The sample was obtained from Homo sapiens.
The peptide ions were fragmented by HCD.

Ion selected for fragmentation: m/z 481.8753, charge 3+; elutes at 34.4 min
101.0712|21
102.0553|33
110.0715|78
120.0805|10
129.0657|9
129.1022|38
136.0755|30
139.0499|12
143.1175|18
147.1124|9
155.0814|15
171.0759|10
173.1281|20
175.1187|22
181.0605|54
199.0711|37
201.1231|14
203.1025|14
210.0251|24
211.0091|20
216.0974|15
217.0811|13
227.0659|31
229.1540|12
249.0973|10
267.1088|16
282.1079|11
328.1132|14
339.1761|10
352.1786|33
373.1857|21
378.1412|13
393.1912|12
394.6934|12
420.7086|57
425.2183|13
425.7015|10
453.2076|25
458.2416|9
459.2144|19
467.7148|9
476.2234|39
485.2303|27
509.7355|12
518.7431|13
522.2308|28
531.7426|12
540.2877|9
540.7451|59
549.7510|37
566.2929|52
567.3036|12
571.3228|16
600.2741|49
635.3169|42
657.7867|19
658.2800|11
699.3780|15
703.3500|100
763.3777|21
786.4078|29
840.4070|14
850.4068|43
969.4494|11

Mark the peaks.
453.21: y(3) | 566.29: y(4) | 703.35: y(5) | 352.18: y(5) 2+ | 840.41: y(6) | 420.71: y(6) 2+ | 969.45: y(7) | 485.23: y(7) 2+ | 549.75: y(8) 2+ | 600.27: y(9) 2+ | 657.79: y(10) 2+ | 476.22: y(7)-H2O 2+ | 540.75: y(8)-H2O 2+ | 227.07: b(2)-H2O | 328.11: b(3)-H2O | 102.06: a(1) | 217.08: a(2) | 249.10: internal EH-H2O | 267.11: internal EH | 110.07: Imm-H | 136.08: Imm-Y

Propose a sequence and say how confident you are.
EDTEEHHLRDY, probability 99%

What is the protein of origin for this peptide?
Heterogeneous nuclear ribonucleoprotein A1 (HNRNPA1, P09651), residues 114 to 124; it is shared, with other genes numbering 3.

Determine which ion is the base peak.
The m/z 703.3500 peak is y(5), meaning the last 5 residues (HLRDY), charge 1+.